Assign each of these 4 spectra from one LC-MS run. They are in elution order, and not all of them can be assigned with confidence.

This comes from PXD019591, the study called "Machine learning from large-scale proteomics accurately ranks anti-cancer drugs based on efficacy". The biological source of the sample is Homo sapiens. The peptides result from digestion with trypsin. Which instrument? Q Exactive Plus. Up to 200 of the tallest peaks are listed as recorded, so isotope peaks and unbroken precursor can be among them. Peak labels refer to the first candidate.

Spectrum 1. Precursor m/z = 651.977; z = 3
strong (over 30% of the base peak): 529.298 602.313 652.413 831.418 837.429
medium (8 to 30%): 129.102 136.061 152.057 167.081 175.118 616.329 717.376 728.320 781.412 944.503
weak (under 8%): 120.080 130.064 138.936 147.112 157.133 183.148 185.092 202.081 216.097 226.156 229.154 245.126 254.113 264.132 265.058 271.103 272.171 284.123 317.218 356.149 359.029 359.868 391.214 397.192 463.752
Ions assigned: 831.418 -> y8+ | 529.298 -> y5+ | 944.503 -> y9+ | 717.376 -> y7+ | 616.329 -> y6+ | 728.320 -> b7-H3PO4+ | 129.102 -> y1-H2O+ | 167.081 -> internal SP-H2O | 317.218 -> y3+ | 229.154 -> y2-NH3+ | 147.112 -> y1+ | 284.123 -> internal PDA | 271.103 -> b3-H3PO4+ | 185.092 -> internal SP | 202.081 -> b2+ | 463.752 -> y9-H2O++ | 216.097 -> internal NT
Best candidate: SNS(ph)LSEQLAINTSPDAVK
How sure: 40%
Could also be: SNSLS(ph)EQLAINTSPDAVK [35%]; S(ph)NSLSEQLAINTSPDAVK [25%]
The peaks do not settle the modification site.

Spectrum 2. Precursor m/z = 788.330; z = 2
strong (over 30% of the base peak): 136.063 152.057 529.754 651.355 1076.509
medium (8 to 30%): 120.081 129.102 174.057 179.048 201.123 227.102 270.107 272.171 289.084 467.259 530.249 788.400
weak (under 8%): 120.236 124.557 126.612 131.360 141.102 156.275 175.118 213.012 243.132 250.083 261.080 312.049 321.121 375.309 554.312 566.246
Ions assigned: 651.355 -> y6+ | 1076.509 -> y11-H3PO4+ | 289.084 -> b2+ | 270.107 -> internal PGD | 174.057 -> b1+ | 272.171 -> y2+ | 175.118 -> y1+
Best candidate: (ac)-MDLPGDSS(ph)PPGQPR
How sure: 75%
Could also be: (ac)-MDLPGDS(ph)SPPGQPR [20%]
The peaks do not settle the modification site.

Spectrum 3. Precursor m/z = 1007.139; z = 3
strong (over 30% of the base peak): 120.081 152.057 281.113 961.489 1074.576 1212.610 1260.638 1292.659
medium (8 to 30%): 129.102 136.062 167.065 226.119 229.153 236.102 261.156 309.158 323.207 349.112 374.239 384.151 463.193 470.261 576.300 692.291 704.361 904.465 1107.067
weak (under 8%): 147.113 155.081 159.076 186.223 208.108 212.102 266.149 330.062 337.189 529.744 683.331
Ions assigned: 961.489 -> y9+ | 1260.638 -> y25++ | 1074.576 -> y10+ | 1292.659 -> y12+ | 323.207 -> internal PPK | 704.361 -> y6+ | 261.156 -> y2+ | 129.102 -> y1-H2O+ | 576.300 -> y5+ | 904.465 -> y8+ | 374.239 -> y3+ | 309.158 -> internal PPGG | 159.076 -> b2+ | 147.113 -> y1+ | 155.081 -> internal PG | 212.102 -> internal PGG
Best candidate: TGSSS(ph)PPGGPPKPGSQLDSMLGSLQSDLNK
How sure: 50%
Could also be: TGS(ph)SSPPGGPPKPGSQLDSMLGSLQSDLNK [25%]; TGSS(ph)SPPGGPPKPGSQLDSMLGSLQSDLNK [10%]; something else [15%]
The peaks do not settle the modification site.

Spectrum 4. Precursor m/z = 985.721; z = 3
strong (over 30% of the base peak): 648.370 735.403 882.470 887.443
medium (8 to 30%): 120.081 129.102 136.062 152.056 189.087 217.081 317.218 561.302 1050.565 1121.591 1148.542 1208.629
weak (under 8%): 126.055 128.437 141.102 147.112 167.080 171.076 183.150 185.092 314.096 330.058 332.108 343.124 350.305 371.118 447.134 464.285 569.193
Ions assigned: 882.470 -> y8+ | 735.403 -> y7+ | 648.370 -> y6+ | 217.081 -> b2+ | 1050.565 -> y10-H3PO4+ | 129.102 -> y1-H2O+ | 317.218 -> y3+ | 189.087 -> a2+ | 120.081 -> immonium F | 1208.629 -> y12-H3PO4+ | 1148.542 -> y10+ | 1121.591 -> y11-H3PO4+ | 561.302 -> y11-H3PO4++ | 464.285 -> y4+ | 147.112 -> y1+ | 332.108 -> b3+ | 447.134 -> b4+ | 167.080 -> internal SP-H2O | 314.096 -> b3-H2O+ | 185.092 -> internal SP
Best candidate: SEDDS(ph)AKFDSNEEDSAS(ph)VFSPSFGLK
How sure: 55%
Could also be: SEDDSAKFDS(ph)NEEDSAS(ph)VFSPSFGLK [30%]; something else [15%]
The peaks do not settle the modification site.